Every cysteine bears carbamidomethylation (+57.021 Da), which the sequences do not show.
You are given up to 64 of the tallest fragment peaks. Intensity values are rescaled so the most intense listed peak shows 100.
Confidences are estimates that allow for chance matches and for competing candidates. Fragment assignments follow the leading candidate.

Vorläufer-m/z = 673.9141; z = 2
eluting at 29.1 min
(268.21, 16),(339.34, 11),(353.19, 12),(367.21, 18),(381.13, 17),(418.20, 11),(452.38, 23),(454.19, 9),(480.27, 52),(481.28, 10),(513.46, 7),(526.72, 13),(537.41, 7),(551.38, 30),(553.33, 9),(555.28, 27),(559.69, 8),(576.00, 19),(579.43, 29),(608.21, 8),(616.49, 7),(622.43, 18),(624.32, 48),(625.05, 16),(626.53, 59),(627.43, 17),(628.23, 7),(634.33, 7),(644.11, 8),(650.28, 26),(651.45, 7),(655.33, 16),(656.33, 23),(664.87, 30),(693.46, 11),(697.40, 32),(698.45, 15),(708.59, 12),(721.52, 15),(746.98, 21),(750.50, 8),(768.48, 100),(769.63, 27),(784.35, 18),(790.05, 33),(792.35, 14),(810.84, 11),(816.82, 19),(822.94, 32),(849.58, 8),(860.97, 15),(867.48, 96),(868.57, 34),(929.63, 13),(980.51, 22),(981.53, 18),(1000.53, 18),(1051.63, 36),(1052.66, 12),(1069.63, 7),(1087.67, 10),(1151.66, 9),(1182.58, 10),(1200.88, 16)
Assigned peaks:
- 268.21: a3
- 367.21: b4
- 418.20: y4
- 452.38: a5
- 480.27: b5
- 481.28: b5 isotope
- 537.41: y5-H2O
- 551.38: a6
- 555.28: y5
- 576.00: y12++
- 579.43: b6
- 622.43: a7
- 624.32: y13++
- 626.53: y6
- 627.43: y6 isotope
- 650.28: b7
- 651.45: b7 isotope
- 664.87: precursor-H2O++
- 693.46: a8
- 697.40: y7
- 698.45: y7 isotope
- 721.52: b8
- 768.48: y8
- 769.63: y8 isotope
- 792.35: b9
- 849.58: y9-H2O
- 867.48: y9
- 868.57: y9 isotope
- 929.63: b10
- 980.51: y10
- 1000.53: b11
- 1051.63: y11
- 1052.66: y11 isotope
- 1069.63: b12-H2O
- 1087.67: b12
- 1182.58: b13-H2O
Suggested sequence: VPVAIVAAAHASIK
Estimated confidence: 0.99
Molecular formula: C62H107N17O16; Monoisotopic mass: 1345.8082 Da; Error: +4.1 ppm; Explained intensity: 70%; Backbone bonds with an ion: 12 of 13; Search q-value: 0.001; Protein match: Pyruvate, phosphate dikinase (Tb11.02.4150, Q385E1); Stretches of unproven order: I13-K14

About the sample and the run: Taxonomy: Trypanosoma brucei. The sample: material: cell lysate; treatment: affinity pull-down with TbUMSBP2 bait; extract: high-salt eluate, SDS-PAGE gel band, tryptic digest. The protease used was trypsin. Run on LTQ Orbitrap, fragmented with CID. Fragment masses are of low resolution, good to about 0.5 m/z.